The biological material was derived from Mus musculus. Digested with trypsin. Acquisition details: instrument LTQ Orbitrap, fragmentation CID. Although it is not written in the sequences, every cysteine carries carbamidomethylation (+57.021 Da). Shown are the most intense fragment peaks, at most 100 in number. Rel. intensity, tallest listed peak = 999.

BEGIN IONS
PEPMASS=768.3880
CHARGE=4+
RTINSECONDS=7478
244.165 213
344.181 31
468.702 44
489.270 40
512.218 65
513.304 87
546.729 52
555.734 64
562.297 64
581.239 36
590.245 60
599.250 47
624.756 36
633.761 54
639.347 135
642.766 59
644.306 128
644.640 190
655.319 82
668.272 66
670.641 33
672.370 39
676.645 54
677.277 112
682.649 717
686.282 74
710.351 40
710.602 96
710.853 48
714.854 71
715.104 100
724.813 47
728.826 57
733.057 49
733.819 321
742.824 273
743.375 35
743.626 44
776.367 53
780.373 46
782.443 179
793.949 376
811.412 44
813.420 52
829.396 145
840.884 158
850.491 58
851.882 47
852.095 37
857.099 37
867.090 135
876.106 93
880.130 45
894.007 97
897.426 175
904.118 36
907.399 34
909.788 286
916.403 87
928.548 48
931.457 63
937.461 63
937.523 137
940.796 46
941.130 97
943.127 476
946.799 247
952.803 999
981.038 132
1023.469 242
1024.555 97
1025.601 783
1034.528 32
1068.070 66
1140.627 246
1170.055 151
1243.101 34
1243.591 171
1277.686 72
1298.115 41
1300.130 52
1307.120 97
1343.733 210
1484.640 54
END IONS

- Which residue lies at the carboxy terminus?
  Lysine, symbol K.

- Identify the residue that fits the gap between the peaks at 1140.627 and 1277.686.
  Subtraction gives 137.059, which matches the residue mass of histidine (H) (137.059).

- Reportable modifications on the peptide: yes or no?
  No modifications to list.

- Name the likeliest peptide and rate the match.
  TLETGHHCSSSSSLPVIHDPPVFLLDPK (prob. 0.99)

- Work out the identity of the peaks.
  y2 244.165, y8 928.548, y9 1025.601, y9(2+) 513.304, y10 1140.627, y11 1277.686, y11(2+) 639.347, y14(2+) 793.949, y15(2+) 850.491, y16(2+) 894.007, y17(2+) 937.523, y18(2+) 981.038, y19(2+) 1024.555, y20(2+) 1068.070, y22(3+) 811.412, y23(3+) 857.099, y24(3+) 876.106, y25(3+) 909.788, y26(3+) 952.803, y26(4+) 714.854, b3 344.181, b7 776.367, b8(2+) 468.702, b9(2+) 512.218, b10(2+) 555.734, b11(2+) 599.250, b12(2+) 642.766, b13(2+) 686.282, b14 1484.640, b14(2+) 742.824, b16(2+) 840.884, b17(2+) 897.426, b18(3+) 644.306, b19(2+) 1023.469, b19(3+) 682.649, b22(2+) 1170.055, b22(3+) 780.373, b23(2+) 1243.591, b23(3+) 829.396, b24(2+) 1300.130, b24(3+) 867.090, b26(3+) 943.127, b10-H2O(2+) 546.729, b11-H2O(2+) 590.245, b12-H2O(2+) 633.761, b13-H2O(2+) 677.277, b14-H2O(2+) 733.819, internal FLLD 489.270, internal PVIHD 562.297, b18(3+) 13C 644.640, y26(4+) 13C 715.104